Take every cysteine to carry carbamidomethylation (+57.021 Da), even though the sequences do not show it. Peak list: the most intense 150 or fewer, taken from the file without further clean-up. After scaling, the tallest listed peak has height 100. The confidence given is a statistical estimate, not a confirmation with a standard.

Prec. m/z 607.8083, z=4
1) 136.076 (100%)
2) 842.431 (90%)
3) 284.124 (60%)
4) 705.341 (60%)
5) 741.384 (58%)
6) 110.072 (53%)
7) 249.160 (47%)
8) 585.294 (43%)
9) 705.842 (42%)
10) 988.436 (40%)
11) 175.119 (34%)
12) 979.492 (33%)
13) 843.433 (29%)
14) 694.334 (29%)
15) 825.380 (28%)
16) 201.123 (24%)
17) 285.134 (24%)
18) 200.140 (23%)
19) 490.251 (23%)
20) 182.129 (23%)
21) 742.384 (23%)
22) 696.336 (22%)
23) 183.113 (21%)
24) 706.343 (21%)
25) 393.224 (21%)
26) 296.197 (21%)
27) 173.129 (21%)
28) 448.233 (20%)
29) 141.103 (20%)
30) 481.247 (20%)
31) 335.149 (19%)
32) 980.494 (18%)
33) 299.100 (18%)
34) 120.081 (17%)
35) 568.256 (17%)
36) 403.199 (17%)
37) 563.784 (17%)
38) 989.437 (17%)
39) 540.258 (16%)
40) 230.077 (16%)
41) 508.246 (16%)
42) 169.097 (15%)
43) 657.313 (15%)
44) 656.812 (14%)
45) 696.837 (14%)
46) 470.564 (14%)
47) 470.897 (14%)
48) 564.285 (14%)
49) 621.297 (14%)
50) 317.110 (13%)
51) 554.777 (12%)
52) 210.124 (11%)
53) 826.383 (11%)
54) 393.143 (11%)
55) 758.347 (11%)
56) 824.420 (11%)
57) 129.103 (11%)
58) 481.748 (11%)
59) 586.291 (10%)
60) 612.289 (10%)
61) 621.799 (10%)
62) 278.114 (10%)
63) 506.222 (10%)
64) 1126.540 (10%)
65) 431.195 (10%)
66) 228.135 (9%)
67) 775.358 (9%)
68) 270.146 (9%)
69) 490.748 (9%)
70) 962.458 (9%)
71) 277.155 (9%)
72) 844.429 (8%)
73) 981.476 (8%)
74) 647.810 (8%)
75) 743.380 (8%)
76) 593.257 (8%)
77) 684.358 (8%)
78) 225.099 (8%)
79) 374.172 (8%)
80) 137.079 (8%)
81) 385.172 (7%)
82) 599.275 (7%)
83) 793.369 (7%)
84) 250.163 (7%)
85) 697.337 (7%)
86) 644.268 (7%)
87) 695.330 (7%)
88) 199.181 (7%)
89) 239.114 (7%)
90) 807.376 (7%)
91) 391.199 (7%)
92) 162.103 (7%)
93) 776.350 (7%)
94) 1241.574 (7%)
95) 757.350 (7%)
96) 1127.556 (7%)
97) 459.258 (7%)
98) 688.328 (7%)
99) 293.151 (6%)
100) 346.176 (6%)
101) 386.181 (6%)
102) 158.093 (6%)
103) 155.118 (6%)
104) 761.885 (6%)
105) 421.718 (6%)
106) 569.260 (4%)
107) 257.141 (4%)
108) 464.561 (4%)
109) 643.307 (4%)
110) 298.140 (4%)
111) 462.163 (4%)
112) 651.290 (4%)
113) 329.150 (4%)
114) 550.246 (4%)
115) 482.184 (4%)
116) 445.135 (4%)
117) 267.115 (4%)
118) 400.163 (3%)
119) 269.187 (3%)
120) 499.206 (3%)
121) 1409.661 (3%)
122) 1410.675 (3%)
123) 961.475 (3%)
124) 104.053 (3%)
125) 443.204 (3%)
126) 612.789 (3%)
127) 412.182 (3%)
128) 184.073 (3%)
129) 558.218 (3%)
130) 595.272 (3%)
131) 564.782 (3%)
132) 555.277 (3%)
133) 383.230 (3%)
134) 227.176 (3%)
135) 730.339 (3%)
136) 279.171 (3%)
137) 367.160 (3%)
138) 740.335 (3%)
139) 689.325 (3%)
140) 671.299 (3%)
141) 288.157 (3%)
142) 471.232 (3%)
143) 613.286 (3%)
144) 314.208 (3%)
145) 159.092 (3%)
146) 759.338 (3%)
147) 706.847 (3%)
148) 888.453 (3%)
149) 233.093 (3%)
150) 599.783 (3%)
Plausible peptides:
1. LYNDSLSLLPADFHTGVHLCR	very strong
PTMs: only the fixed ones; Error: +1.5 ppm; Species: Neurospora crassa
Marked peaks:
110.072,H immonium
120.081,F immonium
136.076,Y immonium
137.079,Y immonium M+1
141.103,internal-PA-CO
158.093,y1-NH3+
169.097,internal-PA
173.129,internal-SL-CO
175.119,y1+
183.113,internal-SL-H2O
199.181,internal-LL-CO
201.123,internal-SL
227.176,internal-LL
230.077,internal-ND
239.114,internal-HT
249.160,a2+
250.163,a2+ M+1
257.141,internal-FH-CO
270.146,internal-SLS-H2O
277.155,b2+
278.114,internal-YN
284.124,internal-PAD
285.134,internal-FH
288.157,internal-SLS
293.151,y4++
296.197,internal-LSL-H2O
299.100,internal-NDS-H2O
314.208,internal-LSL
317.110,internal-NDS
335.149,y2+
374.172,b3-NH3+
386.181,internal-FHT
391.199,b3+
393.143,internal-YND
400.163,internal-DFH
421.718,y7++
431.195,internal-PADF
443.204,internal-FHTG
448.233,y3+
470.564,y12+++
470.897,y12+++ M+1
471.232,y12+++ M+2
481.247,y8-H2O++
481.748,y8-H2O++ M+1
490.251,y8++
490.748,y8++ M+1
506.222,b4+
554.777,y9-H2O++
555.277,y9-H2O++ M+1
563.784,y9++
564.285,y9++ M+1
564.782,y9++ M+2
568.256,internal-PADFH
569.260,internal-PADFH M+1
585.294,y4+
593.257,b5+
612.289,y10-H2O++
612.789,y10-H2O++ M+1
613.286,y10-H2O++ M+2
621.297,y10++
621.799,y10++ M+1
647.810,y11-H2O++
656.812,y11++
657.313,y11++ M+1
684.358,y5+
688.328,b6-H2O+
689.325,b6-H2O+ M+1
696.336,y12-H2O++
696.837,y12-H2O++ M+1
697.337,y12-H2O++ M+2
705.341,y12++
705.842,y12++ M+1
706.343,y12++ M+2
706.847,y12++ M+3
741.384,y6+
742.384,y6+ M+1
761.885,y13++
775.358,b7-H2O+
776.350,b7-NH3+
793.369,b7+
824.420,y7-H2O+
842.431,y7+
843.433,y7+ M+1
844.429,y7+ M+2
888.453,b8-H2O+
961.475,y8-H2O+
962.458,y8-NH3+
979.492,y8+
980.494,y8+ M+1
1241.574,y10+
1409.661,y12+
1410.675,y12+ M+1

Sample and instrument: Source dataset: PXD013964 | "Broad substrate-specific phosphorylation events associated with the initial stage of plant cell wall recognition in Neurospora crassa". This sample is of Neurospora crassa origin. Conditions of this sample: strain: FGSC 2489; genotype: wild type; medium: Vogel's salts, pre-grown on 2% sucrose; treatment: D-galacturonic acid + L-rhamnose; dose: 1 mM each; time: 2 minute. The protein sample was treated with trypsin for digestion. Spectrometer: Q Exactive.